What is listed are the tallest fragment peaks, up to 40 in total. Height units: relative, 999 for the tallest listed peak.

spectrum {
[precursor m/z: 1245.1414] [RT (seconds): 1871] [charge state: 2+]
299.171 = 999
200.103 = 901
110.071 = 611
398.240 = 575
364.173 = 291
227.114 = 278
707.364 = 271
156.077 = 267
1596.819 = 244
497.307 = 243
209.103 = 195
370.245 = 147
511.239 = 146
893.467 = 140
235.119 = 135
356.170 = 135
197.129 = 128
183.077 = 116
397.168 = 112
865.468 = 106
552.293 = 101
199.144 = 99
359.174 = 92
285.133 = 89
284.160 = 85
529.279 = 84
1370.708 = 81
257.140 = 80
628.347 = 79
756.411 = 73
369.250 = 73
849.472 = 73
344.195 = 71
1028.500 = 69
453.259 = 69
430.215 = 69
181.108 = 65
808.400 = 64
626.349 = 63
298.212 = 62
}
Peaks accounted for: y1 = 156.077 | y2 = 227.114 | y3 = 364.173 | y4 = 511.239 | y6 = 707.364 | y9 = 1028.500 | y15 = 1596.819 | b2 = 200.103 | b3 = 299.171 | b4 = 398.240 | b5 = 497.307 | b6 = 628.347 | b7 = 756.411 | b8 = 893.467 | y2-18 = 209.103 | b2-17 = 183.077 | a4 = 370.245 | a8 = 865.468 | internal PV = 197.129 | internal VV = 199.144 | internal HP = 235.119 | internal FH-28 = 257.140 | internal PSV = 284.160 | internal FH = 285.133 | internal VVV = 298.212 | internal PVF = 344.195 | internal FHA = 356.170 | internal VMQ = 359.174 | internal MQH = 397.168 | internal PVFHA = 552.293 | H immonium = 110.071
Best candidate: AQVVVMQHPSVITAGYTPVFHAH [very strong]
Chemical formula: C114H173N31O30S; Calculated mass: 2488.2685 Da; Explained intensity: 92%; Bond coverage: 13 of 22; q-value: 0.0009; Cleavage: one end was not made by the enzyme

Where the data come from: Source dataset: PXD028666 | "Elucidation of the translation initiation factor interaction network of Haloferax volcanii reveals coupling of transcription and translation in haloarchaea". The sample material stems from Haloferax volcanii. The sample: material: cytoplasmic extract, nickel affinity eluate; extract: His6-tag co-affinity isolation, tryptic digest. Enzymatic digestion was performed using trypsin. Instrument and fragmentation method: LTQ Orbitrap Velos, HCD.